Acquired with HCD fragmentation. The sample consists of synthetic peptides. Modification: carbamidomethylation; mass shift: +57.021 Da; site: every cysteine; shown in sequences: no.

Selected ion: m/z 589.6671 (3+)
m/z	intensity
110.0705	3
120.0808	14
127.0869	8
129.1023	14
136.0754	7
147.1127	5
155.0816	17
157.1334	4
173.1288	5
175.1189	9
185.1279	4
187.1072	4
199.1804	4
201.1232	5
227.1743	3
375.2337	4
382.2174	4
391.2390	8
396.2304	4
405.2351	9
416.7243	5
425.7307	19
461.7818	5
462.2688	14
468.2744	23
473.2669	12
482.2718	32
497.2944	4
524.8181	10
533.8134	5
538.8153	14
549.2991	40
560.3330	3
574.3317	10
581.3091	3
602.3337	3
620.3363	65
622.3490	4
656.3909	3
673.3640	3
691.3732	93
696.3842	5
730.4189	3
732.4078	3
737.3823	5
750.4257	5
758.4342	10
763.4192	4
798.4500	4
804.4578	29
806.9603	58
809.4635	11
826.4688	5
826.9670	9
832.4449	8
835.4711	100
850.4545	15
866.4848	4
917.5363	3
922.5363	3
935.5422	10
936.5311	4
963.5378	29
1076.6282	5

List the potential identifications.
PGPGGRLGASLLAASSSLR
Posterior probability: 0.99

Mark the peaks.
m/z 835.4711: y_18^2+
m/z 691.3732: y_7
m/z 620.3363: y_6
m/z 806.9603: y_17^2+
m/z 549.2991: y_5
m/z 482.2718: b_11^2+
m/z 804.4578: y_8
m/z 963.5378: b_11
m/z 425.7307: b_10^2+
m/z 155.0816: b_2
m/z 850.4545: b_10
m/z 462.2688: y_4
m/z 538.8153: b_12^2+
m/z 473.2669: b_11-H2O^2+
m/z 758.4342: y_16^2+
m/z 935.5422: a_11
m/z 574.3317: b_13^2+
m/z 175.1189: y_1
m/z 826.9670: y_18-H2O^2+ M+1
m/z 832.4449: b_10-H2O
m/z 127.0869: a_2
m/z 1076.6282: b_12
m/z 416.7243: b_10-H2O^2+
m/z 173.1288: SL-CO internal
m/z 201.1232: SL internal
m/z 826.4688: y_18-H2O^2+
m/z 157.1334: LA-CO internal
m/z 199.1804: LL-CO internal
m/z 382.2174: b_9^2+
m/z 798.4500: y_17-NH3^2+
m/z 763.4192: b_9
m/z 185.1279: LA internal
m/z 375.2337: y_3
m/z 917.5363: y_9
m/z 673.3640: y_7-H2O
m/z 227.1743: LL internal